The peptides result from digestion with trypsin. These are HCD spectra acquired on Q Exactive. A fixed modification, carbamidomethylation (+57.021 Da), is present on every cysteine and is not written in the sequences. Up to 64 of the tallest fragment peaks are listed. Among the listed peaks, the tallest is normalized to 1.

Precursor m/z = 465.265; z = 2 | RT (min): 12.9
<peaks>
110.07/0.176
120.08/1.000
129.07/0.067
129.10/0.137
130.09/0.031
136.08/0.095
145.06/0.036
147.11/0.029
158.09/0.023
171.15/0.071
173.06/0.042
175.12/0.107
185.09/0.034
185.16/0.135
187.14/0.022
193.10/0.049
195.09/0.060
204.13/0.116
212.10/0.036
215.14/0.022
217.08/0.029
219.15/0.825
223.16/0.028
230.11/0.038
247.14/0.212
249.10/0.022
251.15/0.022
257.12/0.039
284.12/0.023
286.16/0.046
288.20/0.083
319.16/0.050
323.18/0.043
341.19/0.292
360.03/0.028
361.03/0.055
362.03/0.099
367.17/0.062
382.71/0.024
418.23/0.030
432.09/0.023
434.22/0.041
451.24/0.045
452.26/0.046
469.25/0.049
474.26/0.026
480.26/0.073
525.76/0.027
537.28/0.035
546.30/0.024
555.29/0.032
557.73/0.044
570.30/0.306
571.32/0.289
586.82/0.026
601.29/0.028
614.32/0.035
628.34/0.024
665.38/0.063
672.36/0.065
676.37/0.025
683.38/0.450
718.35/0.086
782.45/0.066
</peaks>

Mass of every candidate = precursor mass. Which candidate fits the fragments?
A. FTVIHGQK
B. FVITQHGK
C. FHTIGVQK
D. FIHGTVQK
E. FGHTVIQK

Final answer: B, FVITQHGK. Match counts for b and y ions: 3 for A, 8 for B, 2 for C, 2 for D and 2 for E.

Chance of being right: 99%
Peak assignments: 110.07 (imm. H) | 120.08 (imm. F) | 129.10 (y1-H2O) | 130.09 (y1-NH3) | 147.11 (y1) | 187.14 (internal-IT-CO) | 195.09 (internal-HG) | 204.13 (y2) | 212.10 (internal-TQ-H2O) | 215.14 (internal-IT) | 219.15 (a2) | 230.11 (internal-TQ) | 247.14 (b2) | 323.18 (y3-H2O) | 341.19 (y3) | 367.17 (internal-TQH) | 451.24 (y4-H2O) | 469.25 (y4) | 480.26 (internal-ITQH) | 570.30 (y5) | 665.38 (y6-H2O) | 683.38 (y6) | 782.45 (y7)